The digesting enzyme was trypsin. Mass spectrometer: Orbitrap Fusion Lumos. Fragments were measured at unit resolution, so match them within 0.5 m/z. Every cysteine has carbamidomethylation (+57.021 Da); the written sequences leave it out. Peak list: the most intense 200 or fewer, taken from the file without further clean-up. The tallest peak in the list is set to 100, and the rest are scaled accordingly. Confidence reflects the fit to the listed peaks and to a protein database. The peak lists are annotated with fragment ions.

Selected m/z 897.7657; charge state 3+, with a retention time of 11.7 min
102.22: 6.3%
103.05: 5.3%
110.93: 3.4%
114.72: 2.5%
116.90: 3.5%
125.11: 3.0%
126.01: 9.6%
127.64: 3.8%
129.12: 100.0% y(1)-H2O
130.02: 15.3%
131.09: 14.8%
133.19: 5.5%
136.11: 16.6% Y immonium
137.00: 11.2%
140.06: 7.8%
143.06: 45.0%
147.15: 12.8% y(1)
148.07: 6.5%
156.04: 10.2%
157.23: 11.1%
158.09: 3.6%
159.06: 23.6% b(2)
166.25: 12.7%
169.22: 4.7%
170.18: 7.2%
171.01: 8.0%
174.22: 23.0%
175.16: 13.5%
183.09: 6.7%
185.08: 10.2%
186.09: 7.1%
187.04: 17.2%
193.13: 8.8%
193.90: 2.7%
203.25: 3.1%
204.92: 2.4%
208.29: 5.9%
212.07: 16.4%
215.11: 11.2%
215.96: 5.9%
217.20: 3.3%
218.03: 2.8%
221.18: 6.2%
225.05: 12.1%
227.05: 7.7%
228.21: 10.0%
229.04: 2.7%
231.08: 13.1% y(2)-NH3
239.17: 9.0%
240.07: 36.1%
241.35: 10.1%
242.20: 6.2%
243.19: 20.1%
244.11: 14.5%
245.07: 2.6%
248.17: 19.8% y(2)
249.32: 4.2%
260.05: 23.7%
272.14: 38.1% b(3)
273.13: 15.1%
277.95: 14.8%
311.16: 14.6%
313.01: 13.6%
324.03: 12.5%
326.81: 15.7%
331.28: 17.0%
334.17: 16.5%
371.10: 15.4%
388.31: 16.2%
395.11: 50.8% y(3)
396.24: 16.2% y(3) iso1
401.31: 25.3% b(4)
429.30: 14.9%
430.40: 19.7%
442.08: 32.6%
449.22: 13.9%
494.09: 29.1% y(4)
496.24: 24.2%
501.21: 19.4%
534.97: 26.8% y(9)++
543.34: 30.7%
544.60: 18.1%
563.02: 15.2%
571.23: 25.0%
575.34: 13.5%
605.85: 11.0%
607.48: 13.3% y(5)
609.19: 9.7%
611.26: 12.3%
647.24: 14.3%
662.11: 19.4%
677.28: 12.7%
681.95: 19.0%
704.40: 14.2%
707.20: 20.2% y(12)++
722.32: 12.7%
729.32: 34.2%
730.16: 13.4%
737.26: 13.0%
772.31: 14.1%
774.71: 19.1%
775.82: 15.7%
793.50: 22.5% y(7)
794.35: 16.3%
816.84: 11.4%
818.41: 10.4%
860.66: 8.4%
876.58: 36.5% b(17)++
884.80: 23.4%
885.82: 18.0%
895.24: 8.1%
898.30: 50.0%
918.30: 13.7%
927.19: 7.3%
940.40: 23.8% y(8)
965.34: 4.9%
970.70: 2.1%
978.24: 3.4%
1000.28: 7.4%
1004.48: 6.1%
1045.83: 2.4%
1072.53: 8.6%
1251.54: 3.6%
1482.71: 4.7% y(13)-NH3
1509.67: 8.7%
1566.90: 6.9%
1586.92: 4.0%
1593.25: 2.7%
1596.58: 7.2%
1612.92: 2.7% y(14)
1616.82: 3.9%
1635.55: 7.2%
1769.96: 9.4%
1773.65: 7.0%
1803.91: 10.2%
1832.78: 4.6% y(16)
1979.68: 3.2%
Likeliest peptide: TGIEQGSDAGYLSESQKFGELVM(+15.99)TK
Posterior probability: 0.99
Also possible: none
Chemical formula: C115H183N29O43S
Theoretical neutral mass: 2690.2745 Da
Matched intensity: 26%
Cleavages seen: 14 of 24
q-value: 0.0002
Measured neutral mass: 2690.275 Da